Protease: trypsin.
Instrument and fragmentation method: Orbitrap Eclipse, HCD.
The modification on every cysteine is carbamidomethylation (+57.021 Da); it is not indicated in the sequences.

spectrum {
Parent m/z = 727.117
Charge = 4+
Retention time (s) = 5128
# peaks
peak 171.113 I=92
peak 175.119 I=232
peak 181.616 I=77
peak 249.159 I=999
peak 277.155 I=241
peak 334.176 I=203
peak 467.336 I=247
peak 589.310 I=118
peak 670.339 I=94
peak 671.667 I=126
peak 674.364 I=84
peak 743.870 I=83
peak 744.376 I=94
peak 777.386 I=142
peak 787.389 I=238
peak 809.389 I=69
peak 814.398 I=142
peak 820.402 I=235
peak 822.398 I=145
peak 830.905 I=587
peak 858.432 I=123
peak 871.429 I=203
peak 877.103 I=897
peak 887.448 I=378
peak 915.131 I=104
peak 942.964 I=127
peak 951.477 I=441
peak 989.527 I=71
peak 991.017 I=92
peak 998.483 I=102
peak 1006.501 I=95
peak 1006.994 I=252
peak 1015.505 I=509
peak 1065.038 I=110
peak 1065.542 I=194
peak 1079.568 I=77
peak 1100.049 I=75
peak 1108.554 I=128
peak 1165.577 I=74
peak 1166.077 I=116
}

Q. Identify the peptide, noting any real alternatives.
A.
#1 YIGLENSVQQLSSFMMEFSRLNRR (very strong, 99%)

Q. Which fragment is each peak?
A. y1 = 175.119, y10^2 = 670.339, y11^2 = 743.870, y12^2 = 787.389, y13^2 = 830.905, y14^2 = 887.448, y15^2 = 951.477, y16^2 = 1015.505, y17^2 = 1065.038, y18^2 = 1108.554, y19^2 = 1165.577, y20^3 = 820.402, y22^3 = 877.103, b2 = 277.155, b3 = 334.176, y13-NH3^2 = 822.398, y15-NH3^2 = 942.964, y16-H2O^2 = 1006.501, y16-NH3^2 = 1006.994, y18-NH3^2 = 1100.049, b8-H2O = 858.432, a2 = 249.159, int IG = 171.113, y11^2 isotope = 744.376, y17^2 isotope = 1065.542, y19^2 isotope = 1166.077